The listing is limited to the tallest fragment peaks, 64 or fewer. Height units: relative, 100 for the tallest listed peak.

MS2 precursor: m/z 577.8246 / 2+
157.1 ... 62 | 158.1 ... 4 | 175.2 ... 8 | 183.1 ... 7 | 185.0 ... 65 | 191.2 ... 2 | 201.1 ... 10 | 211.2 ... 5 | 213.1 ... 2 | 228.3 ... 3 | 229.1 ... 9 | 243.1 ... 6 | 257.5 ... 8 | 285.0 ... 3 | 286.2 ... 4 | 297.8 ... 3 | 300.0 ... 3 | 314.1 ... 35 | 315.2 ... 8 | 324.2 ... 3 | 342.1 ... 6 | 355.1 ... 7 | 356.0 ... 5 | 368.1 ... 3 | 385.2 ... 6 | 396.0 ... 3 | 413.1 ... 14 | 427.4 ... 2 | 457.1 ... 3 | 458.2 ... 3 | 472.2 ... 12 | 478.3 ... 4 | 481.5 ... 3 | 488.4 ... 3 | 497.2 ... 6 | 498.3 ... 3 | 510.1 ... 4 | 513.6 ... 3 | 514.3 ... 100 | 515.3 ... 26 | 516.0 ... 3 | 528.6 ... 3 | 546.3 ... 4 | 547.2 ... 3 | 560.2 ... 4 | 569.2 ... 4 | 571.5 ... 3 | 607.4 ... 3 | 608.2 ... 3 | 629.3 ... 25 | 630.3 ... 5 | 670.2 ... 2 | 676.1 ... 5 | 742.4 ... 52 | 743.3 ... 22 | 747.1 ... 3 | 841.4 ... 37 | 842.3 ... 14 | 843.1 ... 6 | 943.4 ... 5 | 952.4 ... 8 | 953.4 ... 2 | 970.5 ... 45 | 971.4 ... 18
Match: ALEVIDPIER
Reliability: 99%
Other contenders: nothing close
Error: +0.3 ppm | Bond coverage: 6 of 9 | Source protein: LexA repressor (lexA, D6GR90) | Organism: Filifactor alocis | Order not fixed by the main ion series: A1-L2, P7-E9
Interpreted peaks:
157.1 ... 62 = a2 or y1-H2O | 158.1 ... 4 = unknown | 175.2 ... 8 = y1 | 183.1 ... 7 = unknown | 185.0 ... 65 = b2 | 191.2 ... 2 = unknown | 201.1 ... 10 = unknown | 211.2 ... 5 = unknown | 213.1 ... 2 = unknown | 228.3 ... 3 = unknown | 229.1 ... 9 = unknown | 243.1 ... 6 = unknown | 257.5 ... 8 = unknown | 285.0 ... 3 = unknown | 286.2 ... 4 = unknown | 297.8 ... 3 = unknown | 300.0 ... 3 = unknown | 314.1 ... 35 = b3 | 315.2 ... 8 = unknown | 324.2 ... 3 = unknown | 342.1 ... 6 = unknown | 355.1 ... 7 = unknown | 356.0 ... 5 = unknown | 368.1 ... 3 = unknown | 385.2 ... 6 = a4 | 396.0 ... 3 = unknown | 413.1 ... 14 = b4 | 427.4 ... 2 = unknown | 457.1 ... 3 = unknown | 458.2 ... 3 = unknown | 472.2 ... 12 = unknown | 478.3 ... 4 = unknown | 481.5 ... 3 = unknown | 488.4 ... 3 = unknown | 497.2 ... 6 = y4-NH3 | 498.3 ... 3 = unknown | 510.1 ... 4 = unknown | 513.6 ... 3 = unknown | 514.3 ... 100 = y4 | 515.3 ... 26 = y4 iso1 | 516.0 ... 3 = unknown | 528.6 ... 3 = unknown | 546.3 ... 4 = unknown | 547.2 ... 3 = unknown | 560.2 ... 4 = unknown | 569.2 ... 4 = unknown | 571.5 ... 3 = unknown | 607.4 ... 3 = unknown | 608.2 ... 3 = unknown | 629.3 ... 25 = y5 | 630.3 ... 5 = y5 iso1 | 670.2 ... 2 = unknown | 676.1 ... 5 = unknown | 742.4 ... 52 = y6 | 743.3 ... 22 = y6 iso1 | 747.1 ... 3 = unknown | 841.4 ... 37 = y7 | 842.3 ... 14 = y7 iso1 | 843.1 ... 6 = unknown | 943.4 ... 5 = unknown | 952.4 ... 8 = unknown | 953.4 ... 2 = unknown | 970.5 ... 45 = y8 | 971.4 ... 18 = y8 iso1

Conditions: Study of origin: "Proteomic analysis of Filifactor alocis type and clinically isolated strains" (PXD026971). Taxon: Filifactor alocis. Sample details: material: cells; medium: fastidious anaerobe agar; time: 3 days; extract: tryptic digest (PreOmics iST). The protease here was trypsin. MS2 spectra: HCD, acquired on Orbitrap Fusion. Fragments were measured at unit resolution, so match them within 0.5 m/z.